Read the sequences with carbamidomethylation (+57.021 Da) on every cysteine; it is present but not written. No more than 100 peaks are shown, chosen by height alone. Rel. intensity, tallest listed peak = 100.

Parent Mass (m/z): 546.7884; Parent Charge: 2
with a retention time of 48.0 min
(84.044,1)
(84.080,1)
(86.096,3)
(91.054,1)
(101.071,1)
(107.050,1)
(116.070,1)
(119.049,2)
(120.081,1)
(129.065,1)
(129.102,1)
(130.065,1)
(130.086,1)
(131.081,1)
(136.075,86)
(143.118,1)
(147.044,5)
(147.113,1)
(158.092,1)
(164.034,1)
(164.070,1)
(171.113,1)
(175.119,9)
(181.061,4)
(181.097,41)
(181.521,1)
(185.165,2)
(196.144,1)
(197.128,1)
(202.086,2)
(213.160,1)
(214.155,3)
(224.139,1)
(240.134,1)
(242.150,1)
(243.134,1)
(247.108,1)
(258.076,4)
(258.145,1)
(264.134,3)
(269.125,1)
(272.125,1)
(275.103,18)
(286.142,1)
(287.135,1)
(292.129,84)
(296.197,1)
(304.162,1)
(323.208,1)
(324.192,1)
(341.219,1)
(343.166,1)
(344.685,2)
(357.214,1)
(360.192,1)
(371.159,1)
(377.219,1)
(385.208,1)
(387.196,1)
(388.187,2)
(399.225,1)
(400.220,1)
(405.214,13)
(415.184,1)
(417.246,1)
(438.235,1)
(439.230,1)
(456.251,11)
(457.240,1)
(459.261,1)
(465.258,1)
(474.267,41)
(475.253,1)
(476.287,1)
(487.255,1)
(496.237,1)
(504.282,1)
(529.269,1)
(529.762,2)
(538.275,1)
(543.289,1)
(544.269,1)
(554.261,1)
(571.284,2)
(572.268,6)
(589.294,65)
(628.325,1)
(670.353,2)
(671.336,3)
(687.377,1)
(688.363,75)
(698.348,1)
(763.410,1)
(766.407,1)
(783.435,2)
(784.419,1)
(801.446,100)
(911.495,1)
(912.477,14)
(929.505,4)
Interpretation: YQIVN[Deamidated]GLER, very high, 99%
Modified residues: deamidation on N5 | Calculated mass: 1091.5611 Da | Precursor mass error: +1.0 ppm | Share of listed intensity explained: 85% | Cleavages seen: 8 of 8 | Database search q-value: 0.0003 | Taxon: Pisum sativum | Observed mass: 1091.562 Da | Residues whose order the peaks leave open: none
Peak annotations:
y7 801.45
imm. Y 136.08
b2 292.13
y6 688.36
y5 589.29
y4 474.27
b2-17 275.10
y8-17 912.48
b3 405.21
y1 175.12
y5-17 572.27
y8 929.51
a2 264.13
y6-17 671.34
imm. L/I 86.10
int QI-28 214.16
int IV-28 185.17
y5-18 571.28
b3-17 388.19
y6-18 670.35
y6(2+) 344.69
y7-18 783.44
y2-17 287.14
int QI 242.15
y2 304.16
y7-17 784.42
precursor-17(2+) 538.28
imm. E-18 84.04
y3 417.25
y4-17 457.24
int N[Deamidated]GLE 415.18
int IV 213.16
b4 504.28
y3-17 400.22
int QIV 341.22
y1-17 158.09
a4 476.29
int GL-28 143.12
int N[Deamidated]GL 286.14
imm. Q 101.07
y8-18 911.50
int GL 171.11
b4-17 487.26
int IVN[Deamidated]G 385.21
int LE 243.13
y8(2+) 465.26
a3 377.22
int VN[Deamidated]G 272.13

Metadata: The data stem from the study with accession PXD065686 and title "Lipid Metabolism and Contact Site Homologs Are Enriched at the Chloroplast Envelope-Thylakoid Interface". Source species: Lathyrus oleraceus. Conditions of this sample: material: chloroplast membrane fraction; extract: sucrose gradient membrane fraction, in-gel tryptic digest. The digesting enzyme was trypsin. The measurements were made on Orbitrap Eclipse.